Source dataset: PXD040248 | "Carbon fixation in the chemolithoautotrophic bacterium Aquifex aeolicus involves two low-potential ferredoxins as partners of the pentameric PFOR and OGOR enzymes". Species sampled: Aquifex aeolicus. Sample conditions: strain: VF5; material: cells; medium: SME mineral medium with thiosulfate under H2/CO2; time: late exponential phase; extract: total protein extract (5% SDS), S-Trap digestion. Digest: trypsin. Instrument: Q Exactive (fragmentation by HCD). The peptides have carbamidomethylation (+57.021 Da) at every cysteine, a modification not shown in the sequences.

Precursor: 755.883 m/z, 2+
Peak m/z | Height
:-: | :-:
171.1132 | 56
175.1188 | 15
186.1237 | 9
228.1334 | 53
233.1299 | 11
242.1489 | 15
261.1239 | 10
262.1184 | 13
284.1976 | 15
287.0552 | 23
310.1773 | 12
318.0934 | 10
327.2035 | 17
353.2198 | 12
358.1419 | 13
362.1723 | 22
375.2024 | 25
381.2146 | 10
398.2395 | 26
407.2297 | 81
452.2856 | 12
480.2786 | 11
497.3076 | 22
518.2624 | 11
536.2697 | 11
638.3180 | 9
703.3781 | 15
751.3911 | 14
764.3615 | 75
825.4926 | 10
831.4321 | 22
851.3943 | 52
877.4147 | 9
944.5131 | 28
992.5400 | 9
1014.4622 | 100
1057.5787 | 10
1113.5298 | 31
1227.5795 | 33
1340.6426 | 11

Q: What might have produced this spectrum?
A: AVLNVYSPMEPYK
Est. probability: 0.99

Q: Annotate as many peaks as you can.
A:
m/z 171.1132: b2
m/z 228.1334: LN internal
m/z 233.1299: PY-CO internal
m/z 261.1239: PY internal
m/z 284.1976: b3
m/z 310.1773: y2
m/z 327.2035: VLN internal
m/z 358.1419: PME internal
m/z 381.2146: b4-NH3
m/z 398.2395: b4
m/z 407.2297: y3
m/z 480.2786: b5-NH3
m/z 497.3076: b5
m/z 518.2624: y4-H2O
m/z 536.2697: y4
m/z 764.3615: y6
m/z 851.3943: y7
m/z 1014.4622: y8
m/z 1113.5298: y9
m/z 1227.5795: y10
m/z 1340.6426: y11

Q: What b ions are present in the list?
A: b2, b3, b4 and b5.

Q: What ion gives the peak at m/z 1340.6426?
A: The peak at m/z 1340.6426 is assigned to y11, which represents the last 11 residues (LNVYSPMEPYK), charge 1+.

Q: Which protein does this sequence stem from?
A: Glycine--tRNA ligase beta subunit (glyS, O67898), residues 529 to 541.